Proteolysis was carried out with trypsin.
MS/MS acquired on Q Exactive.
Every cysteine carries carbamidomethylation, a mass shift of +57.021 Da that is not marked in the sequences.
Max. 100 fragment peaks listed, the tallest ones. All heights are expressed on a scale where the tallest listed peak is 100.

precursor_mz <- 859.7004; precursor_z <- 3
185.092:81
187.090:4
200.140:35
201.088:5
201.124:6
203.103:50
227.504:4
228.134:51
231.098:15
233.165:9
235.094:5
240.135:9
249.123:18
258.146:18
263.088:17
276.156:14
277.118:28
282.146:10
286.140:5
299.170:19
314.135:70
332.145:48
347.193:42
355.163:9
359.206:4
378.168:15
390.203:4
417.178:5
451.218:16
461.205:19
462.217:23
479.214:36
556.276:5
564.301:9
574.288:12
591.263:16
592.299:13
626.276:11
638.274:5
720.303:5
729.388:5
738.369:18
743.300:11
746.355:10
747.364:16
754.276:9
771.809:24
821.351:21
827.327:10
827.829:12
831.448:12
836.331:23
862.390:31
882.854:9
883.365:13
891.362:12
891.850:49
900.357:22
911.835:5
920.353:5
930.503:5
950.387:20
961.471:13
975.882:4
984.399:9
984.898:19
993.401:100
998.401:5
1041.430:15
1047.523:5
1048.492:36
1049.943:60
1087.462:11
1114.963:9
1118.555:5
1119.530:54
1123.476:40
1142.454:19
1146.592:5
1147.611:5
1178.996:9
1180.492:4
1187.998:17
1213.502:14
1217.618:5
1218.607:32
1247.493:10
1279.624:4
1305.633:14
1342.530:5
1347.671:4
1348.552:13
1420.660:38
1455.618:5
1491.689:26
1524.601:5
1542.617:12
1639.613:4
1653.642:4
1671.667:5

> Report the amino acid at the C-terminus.
It is lysine (K).

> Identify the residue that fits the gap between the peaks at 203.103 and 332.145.
A gap of 129.042 fits glutamate (E), residue mass 129.043.

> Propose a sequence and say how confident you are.
TTEFLWQEGHTCHETEEDAEK, probability 0.99

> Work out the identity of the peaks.
m/z 185.092: b2-H2O
m/z 201.088: int AE
m/z 203.103: b2
m/z 231.098: int TE
m/z 249.123: int EF-CO
m/z 258.146: y2-H2O
m/z 276.156: y2
m/z 277.118: int EF
m/z 314.135: b3-H2O
m/z 332.145: b3
m/z 347.193: y3
m/z 378.168: int TEF
m/z 390.203: int EFL
m/z 451.218: a4
m/z 461.205: b4-H2O
m/z 462.217: y4
m/z 479.214: b4
m/z 564.301: a5
m/z 574.288: b5-H2O
m/z 591.263: y5
m/z 592.299: b5
m/z 720.303: y6
m/z 743.300: y12++
m/z 771.809: y13++
m/z 821.351: y7
m/z 827.327: y14-H2O++
m/z 827.829: y14-H2O++ 13C
m/z 836.331: y14++
m/z 891.362: y15-H2O++
m/z 891.850: y15-NH3++
m/z 900.357: y15++
m/z 950.387: y8
m/z 984.399: y16-H2O++
m/z 984.898: y16-H2O++ 13C
m/z 993.401: y16++
m/z 1041.430: y17-NH3++
m/z 1049.943: y17++
m/z 1087.462: y9
m/z 1114.963: y18-NH3++
m/z 1123.476: y18++
m/z 1142.454: b19-H2O++
m/z 1178.996: y19-H2O++
m/z 1187.998: y19++
m/z 1247.493: y10
m/z 1524.601: y13-H2O
m/z 1542.617: y13
m/z 1653.642: y14-H2O
m/z 1671.667: y14
Another precursor seems to contribute: MMLEAGSDAADYQCR/2 at m/z 859.35, with b2 263.088, y4 626.276, y8 998.401, y12 1342.530, y13 1455.618